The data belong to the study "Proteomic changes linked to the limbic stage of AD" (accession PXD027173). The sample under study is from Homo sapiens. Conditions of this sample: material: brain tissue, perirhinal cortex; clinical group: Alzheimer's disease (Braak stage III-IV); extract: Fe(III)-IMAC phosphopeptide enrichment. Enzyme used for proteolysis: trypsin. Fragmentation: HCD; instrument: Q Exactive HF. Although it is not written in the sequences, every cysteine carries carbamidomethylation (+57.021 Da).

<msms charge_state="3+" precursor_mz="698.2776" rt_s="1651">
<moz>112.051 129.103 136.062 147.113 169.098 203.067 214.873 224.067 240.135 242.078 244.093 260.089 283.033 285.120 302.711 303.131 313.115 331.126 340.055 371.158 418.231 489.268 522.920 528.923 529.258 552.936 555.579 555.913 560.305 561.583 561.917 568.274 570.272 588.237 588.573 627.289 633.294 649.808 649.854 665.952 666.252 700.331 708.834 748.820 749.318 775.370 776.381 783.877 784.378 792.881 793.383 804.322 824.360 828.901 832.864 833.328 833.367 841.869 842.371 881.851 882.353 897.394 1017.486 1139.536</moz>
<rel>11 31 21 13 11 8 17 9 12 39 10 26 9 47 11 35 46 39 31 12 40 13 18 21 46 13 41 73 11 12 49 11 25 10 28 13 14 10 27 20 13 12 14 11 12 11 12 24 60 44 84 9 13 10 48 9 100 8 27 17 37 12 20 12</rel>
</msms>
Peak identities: 129.103 = y1-H2O | 147.113 = y1 | 203.067 = b2 | 240.135 = int APA | 242.078 = b3-H2O | 244.093 = int DGA | 260.089 = b3 | 303.131 = a4 | 313.115 = b4-H2O | 331.126 = b4 | 418.231 = y4 | 489.268 = y5 | 560.305 = y6 | 748.820 = y15-H3PO4²⁺ | 749.318 = y15-H3PO4²⁺+i | 776.381 = y8 | 832.864 = y17-H3PO4²⁺ | 833.328 = y16²⁺ | 881.851 = y17²⁺ | 1017.486 = y11
Proposed peptide: SDGAPAS(ph)DS(ph)KPGSSEAAPSSK
ID confidence: 80%
Next best: none in contention
Neutral mass: 2091.811 Da